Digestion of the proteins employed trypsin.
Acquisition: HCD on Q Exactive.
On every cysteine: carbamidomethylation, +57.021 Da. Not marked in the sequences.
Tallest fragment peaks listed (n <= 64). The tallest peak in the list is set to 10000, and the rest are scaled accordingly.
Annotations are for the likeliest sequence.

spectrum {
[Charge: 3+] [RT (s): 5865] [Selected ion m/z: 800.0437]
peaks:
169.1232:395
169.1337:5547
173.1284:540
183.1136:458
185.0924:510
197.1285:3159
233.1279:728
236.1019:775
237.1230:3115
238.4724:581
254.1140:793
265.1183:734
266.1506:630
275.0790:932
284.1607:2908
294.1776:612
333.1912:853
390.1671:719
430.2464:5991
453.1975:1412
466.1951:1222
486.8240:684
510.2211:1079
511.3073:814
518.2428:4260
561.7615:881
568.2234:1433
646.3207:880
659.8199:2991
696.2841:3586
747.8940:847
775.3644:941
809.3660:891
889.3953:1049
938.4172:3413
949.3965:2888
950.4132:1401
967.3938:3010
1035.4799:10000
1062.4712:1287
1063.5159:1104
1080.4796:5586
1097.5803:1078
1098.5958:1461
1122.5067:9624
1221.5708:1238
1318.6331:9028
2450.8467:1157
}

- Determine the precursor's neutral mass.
  Neutral mass = 3 × (m/z − 1.00728) = 2397.109 Da.

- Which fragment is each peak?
  169.1337 = internal PV-CO, 185.0924 = internal PS, 197.1285 = internal PV, 266.1506 = internal PVS-H2O, 284.1607 = internal PVS, 333.1912 = y2, 390.1671 = internal PYE, 430.2464 = y3, 453.1975 = internal PPEE, 510.2211 = b5, 518.2428 = y8^2, 561.7615 = y9^2, 568.2234 = internal PPEED, 646.3207 = y5, 659.8199 = y11^2, 696.2841 = b7, 775.3644 = y6, 938.4172 = y7, 949.3965 = b10-H2O, 967.3938 = b10, 1035.4799 = y8, 1062.4712 = b11-H2O, 1080.4796 = b11, 1122.5067 = y9, 1221.5708 = y10, 1318.6331 = y11

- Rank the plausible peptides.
  GPPEEDAPSSLPVSPYESEPWK (prob. 99%)

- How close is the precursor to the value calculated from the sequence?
  Error +3.3 ppm vs. calculated m/z 800.0410.

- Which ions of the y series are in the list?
  y2, y3, y5, y6, y7, y8, y9, y10 and y11.